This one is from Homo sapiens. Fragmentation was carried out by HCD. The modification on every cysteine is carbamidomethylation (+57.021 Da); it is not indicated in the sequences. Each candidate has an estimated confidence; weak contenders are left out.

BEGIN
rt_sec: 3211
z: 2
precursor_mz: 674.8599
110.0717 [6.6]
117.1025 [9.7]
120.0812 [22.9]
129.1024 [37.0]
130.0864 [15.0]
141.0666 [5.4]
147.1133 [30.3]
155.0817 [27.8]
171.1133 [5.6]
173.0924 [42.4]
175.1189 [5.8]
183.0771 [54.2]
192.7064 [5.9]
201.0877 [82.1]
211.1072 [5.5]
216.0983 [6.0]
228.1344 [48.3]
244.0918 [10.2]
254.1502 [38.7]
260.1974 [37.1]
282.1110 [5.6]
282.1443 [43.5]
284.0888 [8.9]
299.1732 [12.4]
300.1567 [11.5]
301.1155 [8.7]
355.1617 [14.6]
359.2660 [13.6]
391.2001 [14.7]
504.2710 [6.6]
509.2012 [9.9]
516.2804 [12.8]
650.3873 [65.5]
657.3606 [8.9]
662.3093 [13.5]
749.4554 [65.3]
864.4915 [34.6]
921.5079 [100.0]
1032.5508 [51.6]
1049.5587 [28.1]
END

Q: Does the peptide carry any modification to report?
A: No modifications to list.

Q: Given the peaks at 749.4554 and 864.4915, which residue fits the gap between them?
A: The gap comes to 115.0361. The residue that fits is aspartate (D), residue mass 115.0269.

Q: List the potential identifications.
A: EAVQGDVGSFVLK (confidence 99%)

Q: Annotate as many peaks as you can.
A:
ion	m/z
y9	921.5079
b2	201.0877
y6	650.3873
y7	749.4554
b2-18	183.0771
int VQ	228.1344
b3-18	282.1443
a2	173.0924
y2	260.1974
y1-18	129.1024
y8	864.4915
y1	147.1133
y10	1049.5587
imm F	120.0812
y1-17	130.0864
int VGSF	391.2001
y3	359.2660
y10-18^2+	516.2804
int AVQ	299.1732
b3	300.1567
int QGD	301.1155
int AV	171.1133

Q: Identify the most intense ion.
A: It is y9 at m/z 921.5079: the last 9 residues (GDVGSFVLK), charge 1+.